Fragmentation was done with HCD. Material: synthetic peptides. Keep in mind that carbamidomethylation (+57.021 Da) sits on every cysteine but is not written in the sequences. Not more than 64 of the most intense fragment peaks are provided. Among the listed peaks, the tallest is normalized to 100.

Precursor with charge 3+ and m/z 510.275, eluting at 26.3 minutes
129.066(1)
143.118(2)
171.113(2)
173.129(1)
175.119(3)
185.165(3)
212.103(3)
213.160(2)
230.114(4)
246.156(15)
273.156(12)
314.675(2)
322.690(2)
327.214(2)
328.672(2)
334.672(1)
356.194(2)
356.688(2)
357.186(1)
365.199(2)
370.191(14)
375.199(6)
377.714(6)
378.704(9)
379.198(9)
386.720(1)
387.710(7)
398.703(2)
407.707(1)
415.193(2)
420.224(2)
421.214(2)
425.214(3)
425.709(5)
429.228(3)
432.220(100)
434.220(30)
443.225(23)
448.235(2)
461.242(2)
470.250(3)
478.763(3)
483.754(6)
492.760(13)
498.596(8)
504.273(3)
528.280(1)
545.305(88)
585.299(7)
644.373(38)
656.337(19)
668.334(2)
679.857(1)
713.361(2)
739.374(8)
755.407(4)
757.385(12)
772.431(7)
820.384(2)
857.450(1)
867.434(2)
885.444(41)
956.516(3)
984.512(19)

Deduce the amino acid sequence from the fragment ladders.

The precursor appears at m/z 510.275 with charge 3+; its neutral mass is 1527.803 Da.

Series: y; read from: C-terminus; start: water plus a proton (19.018):
y1 175.119: +156.101 = R
y2 246.156: +71.037 = A
y3 375.199: +129.043 = E
y4 432.220: +57.021 = G
y5 545.305: +113.085 = L/I
y6 644.373: +99.068 = V
y7 772.431: +128.058 = Q
End of the y ladder to MH+: 756.38 = an open gap

b ions: N-terminus first, starting mass one proton (1.007):
b2 171.113: +170.106 = a gap, perhaps A + V, or G + L/I
b3 327.214: +156.101 = R
b5 585.299: +258.085 = perhaps E + E
b6 656.337: +71.038 = A
b7 757.385: +101.048 = T
b8 885.444: +128.059 = Q
b9 984.512: +99.068 = V

What the steps support is [170.106]R[258.085]ATQVLGEAR; they leave the rest open. Each L may be isoleucine.

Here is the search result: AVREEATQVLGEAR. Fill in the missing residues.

The gap of 170.106 is AV, calculated 170.106.
The gap of 258.085 is EE, calculated 258.085.
The whole peptide comes to 1527.801 Da, against 1527.803 measured.

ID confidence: very high, 99%
Fragment ions:
143.118 a2
171.113 b2
175.119 y1
185.165 VL-CO internal
212.103 TQ-H2O internal
213.160 VL internal
230.114 TQ internal
246.156 y2
273.156 y5++
322.690 y6++
327.214 b3
328.672 b6++
357.186 y3-H2O
370.191 b7-H2O++
375.199 y3
377.714 y7-H2O++
379.198 b7++
386.720 y7++
415.193 y4-NH3
432.220 y4
434.220 b8-H2O++
443.225 b8++
483.754 b9-H2O++
492.760 b9++
504.273 parent-H2O+++
528.280 y5-NH3
545.305 y5
585.299 b5
644.373 y6
656.337 b6
679.857 y12++
739.374 b7-H2O
755.407 y7-NH3
757.385 b7
772.431 y7
857.450 a8
867.434 b8-H2O
885.444 b8
956.516 a9
984.512 b9